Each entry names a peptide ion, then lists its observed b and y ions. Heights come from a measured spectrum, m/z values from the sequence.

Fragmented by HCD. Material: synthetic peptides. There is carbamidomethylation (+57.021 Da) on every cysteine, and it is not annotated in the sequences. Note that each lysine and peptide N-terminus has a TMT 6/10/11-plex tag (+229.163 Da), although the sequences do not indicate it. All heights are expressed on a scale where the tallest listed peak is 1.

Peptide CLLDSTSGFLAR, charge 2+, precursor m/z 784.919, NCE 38
	<175.119, 0.960> y1
	<246.156, 0.130> y2
	<359.240, 0.070> y3
	<390.201, 1.000> b1
	<503.285, 0.460> b2
	<506.309, 0.040> y4
	<563.330, 0.080> y5
	<616.369, 0.250> b3
	<650.362, 0.080> y6
	<731.396, 0.710> b4
	<751.410, 0.080> y7
	<818.428, 0.110> b5
	<838.442, 0.890> y8
	<919.476, 0.080> b6
	<953.469, 0.230> y9
	<1006.508, 0.050> b7
	<1063.529, 0.240> b8
	<1066.553, 0.200> y10
	<1179.637, 0.190> y11
	<1210.598, 0.160> b9
	<1323.682, 0.070> b10
	<1394.719, 0.060> b11

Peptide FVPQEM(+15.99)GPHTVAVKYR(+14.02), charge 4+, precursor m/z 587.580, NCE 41
	<189.135, 0.140> y1
	<352.198, 0.020> y2
	<377.239, 0.420> b1
	<404.766, 0.020> y4^2
	<406.250, 0.050> y8^3
	<438.601, 0.030> y9^3
	<440.284, 0.060> y5^2
	<457.608, 0.030> y10^3
	<476.307, 1.000> b2
	<489.819, 0.150> y6^2
	<540.342, 0.350> y7^2
	<573.360, 0.020> b3
	<608.872, 0.140> y8^2
	<624.672, 0.010> y14^3
	<657.398, 0.090> y9^2
	<685.909, 0.100> y10^2
	<701.418, 0.130> b4
	<709.456, 0.020> y3
	<808.524, 0.020> y4
	<830.461, 0.080> b5
	<879.561, 0.050> y5
	<978.630, 0.030> y6
	<1079.677, 0.050> y7
	<1216.736, 0.010> y8

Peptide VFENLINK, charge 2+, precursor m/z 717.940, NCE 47
	<329.239, 1.000> b1
	<376.276, 0.390> y1
	<476.307, 0.370> b2
	<490.319, 0.480> y2
	<603.403, 0.190> y3
	<605.350, 0.530> b3
	<716.487, 0.060> y4
	<719.393, 0.720> b4
	<830.530, 0.030> y5
	<832.477, 0.180> b5
	<945.561, 0.030> b6
	<959.572, 0.020> y6
	<1106.641, 0.020> y7

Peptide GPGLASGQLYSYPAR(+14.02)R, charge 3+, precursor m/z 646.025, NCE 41
	<175.119, 1.000> y1
	<257.166, 0.170> y4^2
	<287.192, 0.400> b1
	<338.698, 0.040> y5^2
	<382.214, 0.050> y6^2
	<441.266, 0.680> b3
	<463.746, 0.060> y7^2
	<513.326, 0.260> y4
	<520.288, 0.040> y8^2
	<554.350, 1.000> b4
	<625.387, 0.830> b5
	<676.389, 0.070> y5
	<712.419, 0.200> b6
	<748.404, 0.070> y13^2
	<763.421, 0.090> y6
	<769.441, 0.270> b7
	<881.478, 0.050> b15^2
	<897.499, 0.360> b8
	<926.484, 0.070> y7
	<1010.583, 0.080> b9

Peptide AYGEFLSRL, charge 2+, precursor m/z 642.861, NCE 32
	<132.102, 0.050> y1
	<288.203, 0.040> y2
	<301.207, 0.600> b1
	<375.235, 0.080> y3
	<464.271, 0.240> b2
	<488.319, 0.060> y4
	<521.292, 0.120> b3
	<577.314, 0.980> b8^2
	<635.388, 0.460> y5
	<650.335, 1.000> b4
	<764.430, 0.030> y6
	<797.403, 0.900> b5
	<821.452, 0.260> y7
	<910.487, 0.450> b6
	<984.515, 0.450> y8
	<997.519, 0.170> b7

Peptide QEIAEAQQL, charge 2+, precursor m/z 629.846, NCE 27
	<132.102, 0.040> y1
	<260.160, 0.430> y2
	<358.229, 0.030> b1
	<388.219, 0.060> y3
	<459.256, 0.030> y4
	<487.271, 0.100> b2
	<600.355, 0.360> b3
	<671.393, 0.480> b4
	<800.435, 1.000> b5
	<871.472, 0.640> b6
	<999.531, 0.610> b7
	<1127.589, 0.020> b8

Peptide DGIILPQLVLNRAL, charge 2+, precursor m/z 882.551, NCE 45
	<345.197, 0.420> b1
	<359.240, 0.070> y3
	<402.219, 0.710> b2
	<473.283, 0.090> y4
	<515.303, 1.000> b3
	<586.367, 0.050> y5
	<628.387, 0.770> b4
	<685.436, 0.070> y6
	<741.471, 0.600> b5
	<798.520, 0.050> y7
	<838.524, 0.020> b6
	<926.578, 0.030> y8
	<966.582, 0.140> b7
	<1023.631, 0.340> y9
	<1079.666, 0.030> b8
	<1136.715, 0.150> y10
	<1249.799, 0.100> y11
	<1419.905, 0.130> y13

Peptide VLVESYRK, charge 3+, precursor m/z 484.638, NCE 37
	<266.692, 0.020> y2^2
	<329.239, 0.500> b1
	<348.224, 0.090> y3^2
	<376.276, 0.820> y1
	<391.740, 1.000> y4^2
	<442.323, 0.840> b2
	<456.261, 0.050> y5^2
	<505.795, 0.140> y6^2
	<538.819, 0.180> b7^2
	<541.391, 0.670> b3
	<562.337, 0.540> y7^2
	<670.434, 0.760> b4
	<757.466, 0.310> b5
	<782.472, 0.040> y4
	<911.515, 0.080> y5
	<920.529, 0.050> b6
	<1010.583, 0.130> y6